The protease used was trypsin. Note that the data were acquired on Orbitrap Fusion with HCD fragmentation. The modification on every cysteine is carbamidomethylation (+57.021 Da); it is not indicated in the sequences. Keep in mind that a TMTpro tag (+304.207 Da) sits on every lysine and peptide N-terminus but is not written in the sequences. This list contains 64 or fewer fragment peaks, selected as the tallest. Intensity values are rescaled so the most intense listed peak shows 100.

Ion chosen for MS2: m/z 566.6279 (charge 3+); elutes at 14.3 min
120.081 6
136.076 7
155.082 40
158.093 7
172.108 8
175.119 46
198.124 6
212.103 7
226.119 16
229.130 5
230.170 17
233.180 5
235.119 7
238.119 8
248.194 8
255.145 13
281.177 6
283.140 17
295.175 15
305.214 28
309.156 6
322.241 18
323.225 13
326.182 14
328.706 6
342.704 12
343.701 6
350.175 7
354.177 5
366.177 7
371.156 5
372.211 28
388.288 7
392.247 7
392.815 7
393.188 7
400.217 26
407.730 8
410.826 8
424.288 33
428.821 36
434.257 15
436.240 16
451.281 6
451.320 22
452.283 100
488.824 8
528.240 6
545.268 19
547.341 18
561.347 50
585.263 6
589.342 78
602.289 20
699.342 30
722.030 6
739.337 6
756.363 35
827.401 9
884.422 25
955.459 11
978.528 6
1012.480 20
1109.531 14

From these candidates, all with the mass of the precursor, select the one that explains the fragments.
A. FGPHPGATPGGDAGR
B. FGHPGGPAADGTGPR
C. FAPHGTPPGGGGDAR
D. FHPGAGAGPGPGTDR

Answer: D
How many b and y ions match? 5 for A, 5 for B, 5 for C and 18 for D.

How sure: 99%
What each peak is:
ion	m/z
b1	452.283
b2	589.342
a2	561.347
y1	175.119
int(PG)	155.082
y8	756.363
a1	424.288
y7	699.342
whole tag	305.214
b4 2+	372.211
y10	884.422
y12	1012.480
y6	602.289
y5	545.268
int(PGAG)	283.140
b6 2+	436.240
int(PGA)	226.119
b2 2+	295.175
y13	1109.531
y11	955.459
y9	827.401
b5 2+	407.730
int(GPG)	212.103
int(HP)	235.119
y7 2+	350.175
y1-NH3	158.093
b3 2+	343.701
y6-NH3	585.263
int(GPGP)	309.156
y5-NH3	528.240
Imm-F	120.081
y8-NH3	739.337
int(PGTD)	371.156
int(PGAGA)	354.177